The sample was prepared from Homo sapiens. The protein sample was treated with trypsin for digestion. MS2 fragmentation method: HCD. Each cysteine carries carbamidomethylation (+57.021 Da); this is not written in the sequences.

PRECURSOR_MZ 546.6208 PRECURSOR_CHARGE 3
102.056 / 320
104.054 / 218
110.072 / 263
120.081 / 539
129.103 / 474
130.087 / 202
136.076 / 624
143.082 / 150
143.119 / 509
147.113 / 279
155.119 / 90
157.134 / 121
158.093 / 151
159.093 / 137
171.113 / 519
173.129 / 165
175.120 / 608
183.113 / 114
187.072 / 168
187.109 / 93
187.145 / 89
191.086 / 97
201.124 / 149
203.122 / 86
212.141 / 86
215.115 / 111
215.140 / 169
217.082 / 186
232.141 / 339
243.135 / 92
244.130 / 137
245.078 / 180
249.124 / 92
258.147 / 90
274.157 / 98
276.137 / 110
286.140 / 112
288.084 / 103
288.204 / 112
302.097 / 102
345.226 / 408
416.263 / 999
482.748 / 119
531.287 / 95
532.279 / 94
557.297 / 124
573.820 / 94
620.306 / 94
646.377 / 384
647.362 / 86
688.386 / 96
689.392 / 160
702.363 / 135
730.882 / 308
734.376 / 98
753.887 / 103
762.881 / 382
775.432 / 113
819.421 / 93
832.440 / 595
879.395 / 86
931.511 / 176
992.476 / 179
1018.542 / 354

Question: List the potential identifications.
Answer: IGSSM[+15.9949]KSVGEVMAIGR
Certainty: confident
Close rivals: none

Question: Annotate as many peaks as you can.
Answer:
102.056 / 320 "imm E"
104.054 / 218 "imm M"
110.072 / 263 "?"
120.081 / 539 "?"
129.103 / 474 "?"
130.087 / 202 "?"
136.076 / 624 "?"
143.082 / 150 "?"
143.119 / 509 "a2"
147.113 / 279 "?"
155.119 / 90 "?"
157.134 / 121 "?"
158.093 / 151 "y1-NH3"
159.093 / 137 "?"
171.113 / 519 "b2"
173.129 / 165 "?"
175.120 / 608 "y1"
183.113 / 114 "?"
187.072 / 168 "int. GE"
187.109 / 93 "int. SV"
187.145 / 89 "?"
191.086 / 97 "?"
201.124 / 149 "?"
203.122 / 86 "?"
212.141 / 86 "?"
215.115 / 111 "y2-NH3"
215.140 / 169 "?"
217.082 / 186 "?"
232.141 / 339 "y2"
243.135 / 92 "?"
244.130 / 137 "int. SVG"
245.078 / 180 "?"
249.124 / 92 "?"
258.147 / 90 "b3"
274.157 / 98 "y5²⁺"
276.137 / 110 "int. M[+15.9949]K"
286.140 / 112 "int. VGE"
288.084 / 103 "?"
288.204 / 112 "?"
302.097 / 102 "?"
345.226 / 408 "y3"
416.263 / 999 "y4"
482.748 / 119 "?"
531.287 / 95 "?"
532.279 / 94 "?"
557.297 / 124 "?"
573.820 / 94 "y11²⁺"
620.306 / 94 "b6"
646.377 / 384 "y6"
647.362 / 86 "?"
688.386 / 96 "?"
689.392 / 160 "?"
702.363 / 135 "?"
730.882 / 308 "y15-CH4SO²⁺"
734.376 / 98 "y14²⁺"
753.887 / 103 "y15-H2O²⁺"
762.881 / 382 "y15²⁺"
775.432 / 113 "?"
819.421 / 93 "p²⁺"
832.440 / 595 "y8"
879.395 / 86 "?"
931.511 / 176 "y9"
992.476 / 179 "b10"
1018.542 / 354 "y10"

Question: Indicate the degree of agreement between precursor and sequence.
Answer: Compared with the calculated m/z (546.6165), the error amounts to +7.9 ppm.

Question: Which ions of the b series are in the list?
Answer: b2, b3, b6 and b10.

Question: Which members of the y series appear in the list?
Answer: y1, y2, y3, y4, y5, y6, y8, y9, y10, y11, y14 and y15.